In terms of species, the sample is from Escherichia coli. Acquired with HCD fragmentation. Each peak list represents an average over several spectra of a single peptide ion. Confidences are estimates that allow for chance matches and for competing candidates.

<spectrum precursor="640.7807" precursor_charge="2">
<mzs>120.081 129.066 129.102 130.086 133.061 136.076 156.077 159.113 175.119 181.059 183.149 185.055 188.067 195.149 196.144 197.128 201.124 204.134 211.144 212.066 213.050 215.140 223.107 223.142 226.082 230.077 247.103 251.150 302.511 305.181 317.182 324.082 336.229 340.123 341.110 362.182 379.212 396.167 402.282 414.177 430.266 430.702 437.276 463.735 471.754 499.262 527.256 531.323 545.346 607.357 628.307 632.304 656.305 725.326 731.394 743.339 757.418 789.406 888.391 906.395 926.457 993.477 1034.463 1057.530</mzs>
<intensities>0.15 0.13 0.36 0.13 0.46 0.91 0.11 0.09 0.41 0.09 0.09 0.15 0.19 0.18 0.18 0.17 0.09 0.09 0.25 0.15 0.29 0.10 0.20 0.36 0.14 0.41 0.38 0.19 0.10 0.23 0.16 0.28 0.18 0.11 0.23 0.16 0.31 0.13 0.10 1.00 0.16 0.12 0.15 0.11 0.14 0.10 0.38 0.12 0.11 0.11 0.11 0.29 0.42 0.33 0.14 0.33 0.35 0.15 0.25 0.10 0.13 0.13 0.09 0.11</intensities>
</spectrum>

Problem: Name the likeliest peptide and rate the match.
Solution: FEHIESYQNN
Reliability: secure

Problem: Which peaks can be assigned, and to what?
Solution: 133.061 [y1 +N]; 247.103 [y2 +N]; 414.177 [b3 +FEH]; 527.256 [b4 +I]; 656.305 [b5 +E]; 743.339 [b6 +S]; 906.395 [b7 +Y]; 1034.463 [b8 +Q]; 230.077 [y2-NH3]; 396.167 [b3-H2O]; 725.326 [b6-H2O]; 888.391 [b7-H2O]; 499.262 [a4]; 628.307 [a5]; 120.081 [F immonium]; 136.076 [Y immonium]

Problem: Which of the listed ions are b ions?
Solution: b3, b4, b5, b6, b7 and b8.

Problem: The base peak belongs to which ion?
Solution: The m/z 414.177 peak is b3, meaning the first 3 residues (FEH), charge 1+.

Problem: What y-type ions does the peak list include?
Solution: y1 and y2.